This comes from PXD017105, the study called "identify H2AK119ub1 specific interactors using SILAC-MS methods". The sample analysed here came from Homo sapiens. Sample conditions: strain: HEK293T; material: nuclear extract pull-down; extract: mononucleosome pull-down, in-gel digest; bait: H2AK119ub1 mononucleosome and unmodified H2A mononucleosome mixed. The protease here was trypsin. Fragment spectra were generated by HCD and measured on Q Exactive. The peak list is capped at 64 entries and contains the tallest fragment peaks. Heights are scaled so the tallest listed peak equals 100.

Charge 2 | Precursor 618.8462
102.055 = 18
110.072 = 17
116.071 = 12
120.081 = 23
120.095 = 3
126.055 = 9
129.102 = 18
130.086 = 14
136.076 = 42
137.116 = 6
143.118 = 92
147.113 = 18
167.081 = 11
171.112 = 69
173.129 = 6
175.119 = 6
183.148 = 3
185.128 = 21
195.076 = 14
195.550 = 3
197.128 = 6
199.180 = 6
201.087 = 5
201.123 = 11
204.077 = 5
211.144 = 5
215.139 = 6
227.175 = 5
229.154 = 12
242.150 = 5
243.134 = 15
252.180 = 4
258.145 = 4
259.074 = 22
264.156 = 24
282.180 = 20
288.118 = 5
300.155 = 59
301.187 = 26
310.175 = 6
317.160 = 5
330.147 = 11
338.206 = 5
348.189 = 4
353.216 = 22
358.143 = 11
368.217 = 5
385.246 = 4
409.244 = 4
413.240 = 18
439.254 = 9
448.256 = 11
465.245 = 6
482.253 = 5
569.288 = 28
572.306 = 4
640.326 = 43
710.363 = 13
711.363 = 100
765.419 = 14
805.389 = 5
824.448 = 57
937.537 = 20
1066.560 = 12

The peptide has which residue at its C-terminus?
R = arginine.

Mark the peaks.
  102.06 Imm-E
  143.12 a2
  171.11 b2
  185.13 y1
  199.18 internal-LL-CO
  201.09 internal-EA
  215.14 internal-LE-CO
  227.18 internal-LL
  243.13 internal-LE
  282.18 y2
  288.12 internal-ASE
  300.16 b3
  353.22 y3
  385.25 a4
  413.24 b4
  482.25 y4
  569.29 y5
  640.33 y6
  711.36 y7
  824.45 y8
  937.54 y9

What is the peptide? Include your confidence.
GLELLAASEAPR(+10), probability 99%

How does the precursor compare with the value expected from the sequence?
The deviation from the calculated m/z of 618.8447 is +2.4 ppm.

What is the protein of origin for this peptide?
Active regulator of SIRT1 (RPS19BP1, Q86WX3), residues 9 to 20.

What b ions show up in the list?
b2, b3 and b4.